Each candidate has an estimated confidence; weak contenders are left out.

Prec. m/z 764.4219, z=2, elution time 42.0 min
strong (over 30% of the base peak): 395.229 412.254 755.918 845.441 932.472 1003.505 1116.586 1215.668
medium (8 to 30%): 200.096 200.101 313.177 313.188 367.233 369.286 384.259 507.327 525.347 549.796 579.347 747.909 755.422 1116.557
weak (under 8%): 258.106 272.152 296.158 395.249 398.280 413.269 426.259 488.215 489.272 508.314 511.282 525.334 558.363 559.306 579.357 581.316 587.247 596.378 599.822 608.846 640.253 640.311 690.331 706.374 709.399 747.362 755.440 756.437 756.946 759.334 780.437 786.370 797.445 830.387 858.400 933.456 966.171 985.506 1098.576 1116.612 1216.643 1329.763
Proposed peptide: QALVLASNGADEVIK
Confidence: confident, 99%
Other possibilities: -
PTMs: none | Elemental formula: C66H114N18O23 | Theoretical neutral mass: 1526.8304 Da | Precursor error: -0.8 ppm | Share of listed intensity explained: 70% | Cleavages seen: 7 of 14 | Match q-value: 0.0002 | Stretches of unproven order: Q1-A2, G9-K15
Fragment annotation:
  1003.505 y(10)
  932.472 y(9)
  1116.586 y(11)
  755.918 p-NH3++
  1215.668 y(12)
  412.254 b(4)
  395.229 b(4)-NH3
  845.441 y(8)
  313.188 b(3)
  755.422 p-H2O++
  384.259 a(4)
  579.347 b(6)-NH3
  507.327 b(5)-H2O
  549.796 y(11)-H2O++
  200.101 b(2)
  296.158 b(3)-NH3
  599.822 y(12)-NH3++
  525.334 b(5)
  508.314 b(5)-NH3
  1098.576 y(11)-H2O
  780.437 b(8)-NH3
  985.506 y(10)-H2O
  797.445 b(8)
  596.378 b(6)

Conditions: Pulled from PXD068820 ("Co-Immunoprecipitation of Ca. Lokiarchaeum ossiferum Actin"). The sample comes from Candidatus Lokiarchaeum ossiferum. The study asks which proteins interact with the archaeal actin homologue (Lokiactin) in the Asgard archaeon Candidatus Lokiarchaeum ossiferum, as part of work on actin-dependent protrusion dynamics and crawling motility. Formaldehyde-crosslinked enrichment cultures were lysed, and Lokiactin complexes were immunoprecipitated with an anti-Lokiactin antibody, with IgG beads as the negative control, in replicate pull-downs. Sample conditions: material: formaldehyde-crosslinked cell lysate; treatment: anti-Lokiactin antibody pull-down; extract: immunoprecipitation, on-bead digest. Protein cleavage by trypsin. Data acquired on timsTOF HT.